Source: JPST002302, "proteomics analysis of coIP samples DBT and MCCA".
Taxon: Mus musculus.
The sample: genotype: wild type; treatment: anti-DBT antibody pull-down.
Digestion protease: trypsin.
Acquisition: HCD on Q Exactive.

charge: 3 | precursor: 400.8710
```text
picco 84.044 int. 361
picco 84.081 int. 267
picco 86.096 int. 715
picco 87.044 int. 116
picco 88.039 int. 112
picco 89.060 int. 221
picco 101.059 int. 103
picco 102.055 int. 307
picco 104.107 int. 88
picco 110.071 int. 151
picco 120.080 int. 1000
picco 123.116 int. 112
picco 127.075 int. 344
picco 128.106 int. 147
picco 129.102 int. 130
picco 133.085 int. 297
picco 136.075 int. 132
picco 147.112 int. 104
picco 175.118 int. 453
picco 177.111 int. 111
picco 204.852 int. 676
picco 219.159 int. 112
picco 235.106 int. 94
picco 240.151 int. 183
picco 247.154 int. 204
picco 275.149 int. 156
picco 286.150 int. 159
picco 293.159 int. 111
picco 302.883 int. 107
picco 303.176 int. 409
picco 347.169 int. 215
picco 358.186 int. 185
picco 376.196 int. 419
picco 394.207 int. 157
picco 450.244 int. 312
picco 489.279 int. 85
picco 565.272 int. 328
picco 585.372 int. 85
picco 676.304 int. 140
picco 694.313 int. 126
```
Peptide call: [Acetyl]-IHTLEDFQR [0.90]
Chemical formula: C53H81N15O17
Error: -1.9 ppm
Matched intensity: 59%
Protein's organism: Mus musculus
Fragment ions: y1 = 175.12; y2 = 303.18; y3 = 450.24; y4 = 565.27; y5 = 694.31; b2 = 293.16; b3 = 394.21; y2-NH3 = 286.15; y5-H2O = 676.30; b2-H2O = 275.15; b3-H2O = 376.20; b4-H2O = 489.28; a1 = 128.11; E-H2O immonium = 84.04; L/I immonium = 86.10; D immonium = 88.04; E immonium = 102.06; H immonium = 110.07; F immonium = 120.08